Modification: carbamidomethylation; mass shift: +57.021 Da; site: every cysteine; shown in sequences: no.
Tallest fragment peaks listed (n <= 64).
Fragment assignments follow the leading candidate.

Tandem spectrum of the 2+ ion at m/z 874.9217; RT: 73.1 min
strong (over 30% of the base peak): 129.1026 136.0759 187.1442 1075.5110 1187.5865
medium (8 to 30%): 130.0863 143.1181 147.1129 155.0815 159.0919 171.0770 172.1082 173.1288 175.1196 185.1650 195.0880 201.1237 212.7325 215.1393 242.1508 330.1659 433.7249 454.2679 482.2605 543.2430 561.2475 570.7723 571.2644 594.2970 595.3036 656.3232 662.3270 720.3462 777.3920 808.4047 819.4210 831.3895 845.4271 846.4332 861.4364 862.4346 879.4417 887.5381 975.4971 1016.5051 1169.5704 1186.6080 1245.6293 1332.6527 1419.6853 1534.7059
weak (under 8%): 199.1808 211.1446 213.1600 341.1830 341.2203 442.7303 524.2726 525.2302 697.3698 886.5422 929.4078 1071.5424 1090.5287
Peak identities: y1 = 147.1129, y4 = 524.2726, y7 = 831.3895, y9 = 1075.5110, y11 = 1245.6293, y12 = 1332.6527, y13 = 1419.6853, y14 = 1534.7059, b2 = 215.1393, b3 = 330.1659, b6 = 561.2475, y1-H2O = 129.1026, y1-NH3 = 130.0863, b6-H2O = 543.2430, b7-H2O = 656.3232, a2 = 187.1442, imm(Y) = 136.0759
Candidate peptides:
- TLN[Deamidated]SSGLPFGSYTFEK | 0.99
PTMs: deamidation on N3 | Chemical formula: C80H117N17O27 | Calculated mass: 1747.8305 Da | Mass error: -0.9 ppm | Bond coverage: 9 of 15 | From protein: Cell surface hyaluronidase CEMIP2 (CEMIP2, Q9UHN6) | Organism: Homo sapiens

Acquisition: Sample species: Homo sapiens. Sample conditions: material: lung tissue; clinical group: adjacent non-malignant lung tissue; method: nanoLC-MS/MS, Q Exactive Plus, data-dependent, label-free. The enzyme used for digestion was trypsin. The fragments were produced by HCD.